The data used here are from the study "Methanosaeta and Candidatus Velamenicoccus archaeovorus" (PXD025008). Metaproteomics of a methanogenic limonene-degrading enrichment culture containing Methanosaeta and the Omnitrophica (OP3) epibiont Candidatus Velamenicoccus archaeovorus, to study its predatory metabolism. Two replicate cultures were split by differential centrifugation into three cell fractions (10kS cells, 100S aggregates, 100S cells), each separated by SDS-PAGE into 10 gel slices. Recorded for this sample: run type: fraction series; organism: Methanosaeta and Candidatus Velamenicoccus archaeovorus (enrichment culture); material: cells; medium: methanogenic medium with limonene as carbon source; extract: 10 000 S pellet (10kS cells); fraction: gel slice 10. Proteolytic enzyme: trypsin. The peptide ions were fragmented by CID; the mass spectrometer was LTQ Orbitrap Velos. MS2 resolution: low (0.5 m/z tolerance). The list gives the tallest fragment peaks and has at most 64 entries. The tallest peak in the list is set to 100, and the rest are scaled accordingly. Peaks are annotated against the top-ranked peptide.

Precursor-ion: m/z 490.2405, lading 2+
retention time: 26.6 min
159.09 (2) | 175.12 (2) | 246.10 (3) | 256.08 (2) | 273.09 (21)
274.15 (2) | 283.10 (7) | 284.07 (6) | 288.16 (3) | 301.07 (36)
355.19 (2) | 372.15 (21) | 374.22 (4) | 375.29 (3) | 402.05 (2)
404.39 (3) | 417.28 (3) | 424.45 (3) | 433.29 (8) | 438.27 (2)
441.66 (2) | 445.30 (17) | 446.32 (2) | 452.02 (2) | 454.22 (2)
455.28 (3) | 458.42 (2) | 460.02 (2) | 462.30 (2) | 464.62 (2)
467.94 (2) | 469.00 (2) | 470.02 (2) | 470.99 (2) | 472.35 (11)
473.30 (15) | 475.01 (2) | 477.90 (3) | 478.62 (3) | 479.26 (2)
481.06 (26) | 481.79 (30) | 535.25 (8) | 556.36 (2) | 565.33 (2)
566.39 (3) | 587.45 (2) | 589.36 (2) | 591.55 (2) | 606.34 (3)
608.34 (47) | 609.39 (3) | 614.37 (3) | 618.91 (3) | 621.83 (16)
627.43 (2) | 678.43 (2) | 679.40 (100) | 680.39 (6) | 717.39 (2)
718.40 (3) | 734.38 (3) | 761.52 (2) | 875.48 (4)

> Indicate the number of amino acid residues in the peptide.
8 residues in total.

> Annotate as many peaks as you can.
175.12 = y1, 246.10 = y2, 374.22 = y3, 445.30 = y4, 608.34 = y5, 679.40 = y6, 433.29 = y7^2+, 301.07 = b2, 372.15 = b3, 535.25 = b4, 606.34 = b5, 734.38 = b6, 283.10 = b2-18, 589.36 = b5-17, 273.09 = a2, 481.06 = prec-18^2+, 446.32 = y4 13C, 609.39 = y5 13C, 680.39 = y6 13C

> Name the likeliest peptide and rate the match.
NWAYAQAR
Conf.: 99%